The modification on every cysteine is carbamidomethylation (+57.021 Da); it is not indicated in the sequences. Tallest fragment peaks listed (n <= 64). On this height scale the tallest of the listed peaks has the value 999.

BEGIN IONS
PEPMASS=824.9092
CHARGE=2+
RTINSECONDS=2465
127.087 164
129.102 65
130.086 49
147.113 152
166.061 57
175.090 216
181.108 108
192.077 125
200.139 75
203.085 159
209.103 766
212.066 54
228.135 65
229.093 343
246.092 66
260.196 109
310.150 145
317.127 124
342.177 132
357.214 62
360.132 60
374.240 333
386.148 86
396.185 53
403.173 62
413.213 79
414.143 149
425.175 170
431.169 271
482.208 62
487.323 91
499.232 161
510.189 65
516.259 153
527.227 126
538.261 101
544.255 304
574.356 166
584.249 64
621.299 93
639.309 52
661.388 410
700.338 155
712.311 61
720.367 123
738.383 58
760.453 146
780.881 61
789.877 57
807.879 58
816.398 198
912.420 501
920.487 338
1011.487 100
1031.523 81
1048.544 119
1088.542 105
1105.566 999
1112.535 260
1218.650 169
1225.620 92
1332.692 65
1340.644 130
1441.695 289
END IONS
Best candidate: AMNNLGQCVSSINLK [very strong, 99%]
Molecular formula: C67H117N21O23S2
Calculated monoisotopic mass: 1647.8073 Da
Precursor error: -2.1 ppm
Intensity explained: 60%
Cleavages seen: 13 of 14
Protein: Titin (PSYICH_LOCUS13344, A0A9P0D1M7)
Location: 2280-2294
Fragment annotation: 147.11: y1, 260.20: y2, 374.24: y3, 487.32: y4, 574.36: y5, 661.39: y6, 760.45: y7, 920.49: y8, 1048.54: y9, 1105.57: y10, 1218.65: y11, 1332.69: y12, 203.09: b2, 317.13: b3, 431.17: b4, 544.26: b5, 129.10: y1-18, 130.09: y1-17, 357.21: y3-17, 1031.52: y9-17, 516.26: y9-17^2, 1088.54: y10-17, 780.88: y14-17^2, 414.14: b4-17, 527.23: b5-17, 584.25: b6-17, 712.31: b7-17, 175.09: a2, 403.17: a4, 816.40: p-17^2, 200.14: int(NL-28), 228.14: int(NL), 229.09: int(NN), 246.09: int(MN), 342.18: int(NNL), 360.13: int(MNN), 413.21: int(NLGQ)

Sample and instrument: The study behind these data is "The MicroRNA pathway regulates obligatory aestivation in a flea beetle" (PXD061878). The sample under study is from Psylliodes chrysocephalus. The sample: material: whole body, adult females (pool of 4). The protease used was trypsin. The instrument in this experiment was Q Exactive; ions were fragmented by HCD.